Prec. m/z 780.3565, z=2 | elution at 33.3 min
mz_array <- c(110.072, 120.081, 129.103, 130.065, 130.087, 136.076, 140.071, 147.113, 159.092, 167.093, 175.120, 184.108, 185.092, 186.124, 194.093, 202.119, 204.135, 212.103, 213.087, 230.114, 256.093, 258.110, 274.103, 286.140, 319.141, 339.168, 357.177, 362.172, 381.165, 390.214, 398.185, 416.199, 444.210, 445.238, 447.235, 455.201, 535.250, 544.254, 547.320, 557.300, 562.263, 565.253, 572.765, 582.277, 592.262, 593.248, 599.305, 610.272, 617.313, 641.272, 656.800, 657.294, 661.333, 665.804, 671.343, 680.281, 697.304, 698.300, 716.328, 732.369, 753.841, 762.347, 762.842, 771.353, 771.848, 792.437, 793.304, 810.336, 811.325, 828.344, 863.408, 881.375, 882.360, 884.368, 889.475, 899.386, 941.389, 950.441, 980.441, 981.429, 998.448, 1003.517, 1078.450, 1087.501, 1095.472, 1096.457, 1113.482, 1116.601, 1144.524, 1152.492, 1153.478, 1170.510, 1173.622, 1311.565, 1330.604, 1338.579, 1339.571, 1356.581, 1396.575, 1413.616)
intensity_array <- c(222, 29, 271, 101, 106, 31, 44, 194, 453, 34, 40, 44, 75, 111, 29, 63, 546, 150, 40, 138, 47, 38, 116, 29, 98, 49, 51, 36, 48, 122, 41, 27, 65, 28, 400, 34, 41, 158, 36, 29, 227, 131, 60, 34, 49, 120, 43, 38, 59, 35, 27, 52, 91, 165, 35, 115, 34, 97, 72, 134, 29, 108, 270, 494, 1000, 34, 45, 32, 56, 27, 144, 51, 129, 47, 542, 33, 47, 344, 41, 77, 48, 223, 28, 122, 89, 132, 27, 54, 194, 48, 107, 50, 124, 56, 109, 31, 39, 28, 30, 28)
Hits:
- QTWGHSMAVDGWGK [confident, 99%]
Mods: none
Precursor mass error: -0.2 ppm
Intensity explained: 73%
Fragment ions:
771.848  precursor-NH3^2
204.135  y2
771.353  precursor-H2O^2
159.092  immonium W
447.235  y4
950.441  y9
129.103  y1-H2O
562.263  y5
110.072  immonium H
147.113  y1
1144.524  y11
665.804  y12^2
544.254  y10^2
212.103  b2-H2O
863.408  y8
230.114  b2
732.369  y7
1096.457  b10-NH3
882.360  b8-NH3
1087.501  y10
390.214  y3
593.248  b5-NH3
680.281  b6-NH3
186.124  y2-H2O
1330.604  y12
1153.478  b11-NH3
130.087  y1-NH3
698.300  b13-H2O^2
661.333  y6
1095.472  b10-H2O
981.429  b9-NH3
716.328  y13^2
202.119  a2
572.765  y11^2
811.325  b7-NH3
657.294  y12-NH3^2
881.375  b8-H2O
1170.510  b11
592.262  b5-H2O
1152.492  b11-H2O
998.448  b9
381.165  int(WGH)
980.441  b9-H2O
535.250  y10-H2O^2
398.185  b3-H2O
213.087  b2-NH3
1339.571  b12-H2O M+1
610.272  b5
455.201  b4-H2O
697.304  b6
582.277  a5
899.386  b8
810.336  b7-H2O
1338.579  b12-H2O
1396.575  b13-NH3
286.140  int(AVD)
1356.581  b12
828.344  b7
656.800  y12-H2O^2
1113.482  b10

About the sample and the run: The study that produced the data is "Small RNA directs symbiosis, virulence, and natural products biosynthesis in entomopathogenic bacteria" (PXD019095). The sample was taken from Photorhabdus laumondii. Protease for the digest: trypsin. Which instrument? Q Exactive.